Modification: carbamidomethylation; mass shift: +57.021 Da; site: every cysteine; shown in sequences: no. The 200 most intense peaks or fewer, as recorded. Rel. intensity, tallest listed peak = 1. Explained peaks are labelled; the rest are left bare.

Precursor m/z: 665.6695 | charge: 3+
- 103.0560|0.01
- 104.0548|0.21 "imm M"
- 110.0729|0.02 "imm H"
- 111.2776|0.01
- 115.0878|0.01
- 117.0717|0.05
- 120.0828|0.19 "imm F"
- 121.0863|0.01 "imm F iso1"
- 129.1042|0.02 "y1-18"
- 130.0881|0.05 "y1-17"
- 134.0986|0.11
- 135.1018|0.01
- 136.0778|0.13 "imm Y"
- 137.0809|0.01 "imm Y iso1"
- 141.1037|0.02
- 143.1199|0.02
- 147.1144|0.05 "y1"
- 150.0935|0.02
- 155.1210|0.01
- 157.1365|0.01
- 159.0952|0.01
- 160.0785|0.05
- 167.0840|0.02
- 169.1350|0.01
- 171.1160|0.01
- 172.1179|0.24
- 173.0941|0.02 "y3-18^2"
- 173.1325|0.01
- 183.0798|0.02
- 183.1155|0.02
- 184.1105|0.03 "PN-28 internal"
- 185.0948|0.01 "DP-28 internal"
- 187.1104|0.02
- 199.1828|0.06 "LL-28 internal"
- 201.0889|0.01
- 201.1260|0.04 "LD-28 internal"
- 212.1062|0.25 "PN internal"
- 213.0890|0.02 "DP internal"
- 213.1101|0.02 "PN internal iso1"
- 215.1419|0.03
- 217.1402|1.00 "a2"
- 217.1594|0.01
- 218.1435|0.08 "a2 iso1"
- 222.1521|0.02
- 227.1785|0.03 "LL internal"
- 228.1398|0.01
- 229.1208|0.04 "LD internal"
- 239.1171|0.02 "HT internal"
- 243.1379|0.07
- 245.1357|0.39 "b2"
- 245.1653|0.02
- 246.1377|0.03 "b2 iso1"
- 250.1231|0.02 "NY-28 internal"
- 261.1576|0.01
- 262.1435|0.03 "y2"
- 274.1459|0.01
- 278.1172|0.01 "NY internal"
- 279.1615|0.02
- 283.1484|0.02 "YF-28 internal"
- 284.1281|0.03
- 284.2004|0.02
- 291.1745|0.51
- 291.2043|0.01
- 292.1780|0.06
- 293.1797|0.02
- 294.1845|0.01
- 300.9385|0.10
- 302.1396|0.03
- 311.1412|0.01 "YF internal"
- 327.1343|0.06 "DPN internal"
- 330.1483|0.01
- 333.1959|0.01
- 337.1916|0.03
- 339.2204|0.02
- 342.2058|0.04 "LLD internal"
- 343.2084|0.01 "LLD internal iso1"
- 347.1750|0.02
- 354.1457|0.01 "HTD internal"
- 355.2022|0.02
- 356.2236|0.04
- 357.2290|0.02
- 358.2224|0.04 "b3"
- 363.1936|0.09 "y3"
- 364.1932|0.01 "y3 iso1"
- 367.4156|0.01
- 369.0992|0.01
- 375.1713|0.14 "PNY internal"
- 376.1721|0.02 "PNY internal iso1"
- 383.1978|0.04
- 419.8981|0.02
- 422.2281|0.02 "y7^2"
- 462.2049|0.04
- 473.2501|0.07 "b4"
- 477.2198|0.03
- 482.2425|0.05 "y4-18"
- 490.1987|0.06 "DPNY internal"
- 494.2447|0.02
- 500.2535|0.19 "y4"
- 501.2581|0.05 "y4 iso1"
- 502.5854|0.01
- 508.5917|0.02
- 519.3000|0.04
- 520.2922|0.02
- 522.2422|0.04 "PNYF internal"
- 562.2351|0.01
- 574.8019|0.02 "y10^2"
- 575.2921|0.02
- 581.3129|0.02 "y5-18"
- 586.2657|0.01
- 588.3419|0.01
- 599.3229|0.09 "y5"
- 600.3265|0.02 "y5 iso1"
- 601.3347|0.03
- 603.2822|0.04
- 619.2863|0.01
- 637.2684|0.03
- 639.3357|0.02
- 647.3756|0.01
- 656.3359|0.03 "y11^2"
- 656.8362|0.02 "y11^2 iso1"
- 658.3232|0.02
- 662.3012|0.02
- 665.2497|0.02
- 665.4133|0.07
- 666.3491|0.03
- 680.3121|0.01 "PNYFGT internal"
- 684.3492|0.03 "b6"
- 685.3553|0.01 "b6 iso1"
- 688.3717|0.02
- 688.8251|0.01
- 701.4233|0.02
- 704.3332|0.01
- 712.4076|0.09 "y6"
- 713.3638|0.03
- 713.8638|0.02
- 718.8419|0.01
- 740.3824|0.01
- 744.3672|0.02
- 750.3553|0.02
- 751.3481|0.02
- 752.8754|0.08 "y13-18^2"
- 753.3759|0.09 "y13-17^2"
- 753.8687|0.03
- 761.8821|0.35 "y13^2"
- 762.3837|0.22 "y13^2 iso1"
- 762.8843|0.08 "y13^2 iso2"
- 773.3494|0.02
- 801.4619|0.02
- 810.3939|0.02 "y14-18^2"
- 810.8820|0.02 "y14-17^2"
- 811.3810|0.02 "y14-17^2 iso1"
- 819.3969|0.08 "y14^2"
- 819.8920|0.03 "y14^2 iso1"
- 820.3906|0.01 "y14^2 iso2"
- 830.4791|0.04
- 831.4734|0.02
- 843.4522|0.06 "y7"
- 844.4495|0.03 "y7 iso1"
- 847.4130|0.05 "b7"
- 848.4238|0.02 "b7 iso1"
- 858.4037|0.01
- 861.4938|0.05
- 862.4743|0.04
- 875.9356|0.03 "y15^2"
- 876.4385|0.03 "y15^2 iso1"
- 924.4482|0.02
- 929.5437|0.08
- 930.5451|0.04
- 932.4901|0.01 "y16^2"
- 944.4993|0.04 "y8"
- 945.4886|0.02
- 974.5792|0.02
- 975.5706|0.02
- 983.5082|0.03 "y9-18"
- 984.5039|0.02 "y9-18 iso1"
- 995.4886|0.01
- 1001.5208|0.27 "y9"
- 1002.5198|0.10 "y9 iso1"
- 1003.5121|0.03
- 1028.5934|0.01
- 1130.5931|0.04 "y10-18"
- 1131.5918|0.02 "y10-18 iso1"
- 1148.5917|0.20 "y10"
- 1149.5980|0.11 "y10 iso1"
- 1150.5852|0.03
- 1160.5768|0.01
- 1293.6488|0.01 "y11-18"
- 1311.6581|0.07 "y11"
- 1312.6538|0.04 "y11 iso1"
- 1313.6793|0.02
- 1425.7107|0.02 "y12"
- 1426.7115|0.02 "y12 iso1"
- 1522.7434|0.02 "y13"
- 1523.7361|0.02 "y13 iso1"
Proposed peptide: MLLDPNYFGTMLVHTDK (0.99)
Modified residues: none
Formula: C90H139N21O26S2
Mass error: +11.3 ppm
Matched intensity: 67%
Bond coverage: 16 of 16
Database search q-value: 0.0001
Protein's organism: Brochothrix thermosphacta
Neutral mass: 1993.987 Da
Further peaks fit a co-eluting peptide: GLLFVLSGPSGVGK (2+, m/z 665.90): b2 171.1160, b3 284.2004, y7 601.3347, y8 688.3717, y9 801.4619, b11 1028.5934

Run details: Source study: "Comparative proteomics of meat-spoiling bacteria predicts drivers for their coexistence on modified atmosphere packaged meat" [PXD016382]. Sample conditions: material: bacterial cells; medium: meat simulation medium; time: exponential growth phase. Enzyme: trypsin. Measured on Q Exactive HF-X (HCD).